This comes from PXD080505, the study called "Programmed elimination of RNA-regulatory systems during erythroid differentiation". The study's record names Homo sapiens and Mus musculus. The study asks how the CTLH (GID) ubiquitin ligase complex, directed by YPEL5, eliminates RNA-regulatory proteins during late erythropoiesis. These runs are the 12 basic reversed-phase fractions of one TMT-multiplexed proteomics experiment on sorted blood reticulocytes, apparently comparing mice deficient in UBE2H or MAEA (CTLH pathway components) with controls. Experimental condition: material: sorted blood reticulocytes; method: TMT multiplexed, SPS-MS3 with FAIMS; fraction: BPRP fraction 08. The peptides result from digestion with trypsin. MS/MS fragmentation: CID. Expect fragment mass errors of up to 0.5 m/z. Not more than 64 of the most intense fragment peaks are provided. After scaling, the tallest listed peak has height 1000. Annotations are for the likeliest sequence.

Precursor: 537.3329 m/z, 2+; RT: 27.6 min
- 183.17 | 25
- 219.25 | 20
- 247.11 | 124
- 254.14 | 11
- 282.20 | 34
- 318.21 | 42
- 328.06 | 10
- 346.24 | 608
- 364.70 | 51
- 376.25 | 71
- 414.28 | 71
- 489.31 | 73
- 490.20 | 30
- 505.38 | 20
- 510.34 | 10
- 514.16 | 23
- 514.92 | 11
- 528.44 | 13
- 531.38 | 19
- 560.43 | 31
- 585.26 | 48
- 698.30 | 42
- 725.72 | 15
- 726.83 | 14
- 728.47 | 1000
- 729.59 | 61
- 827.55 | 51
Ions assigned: 247.11 (b2) | 318.21 (a3) | 346.24 (b3) | 364.70 (y5++) | 376.25 (y1) | 414.28 (y6++) | 489.31 (y2) | 490.20 (y2 isotope) | 514.16 (b5) | 560.43 (y3) | 585.26 (b6) | 698.30 (b7) | 728.47 (y5) | 729.59 (y5 isotope) | 827.55 (y6)
Peptide call: M[Oxidation]VVPAALK[TMT6plex], firm, 99%
Theoretical neutral mass: 1072.6517 Da | Mass error: -0.5 ppm | Bond coverage: 5 of 7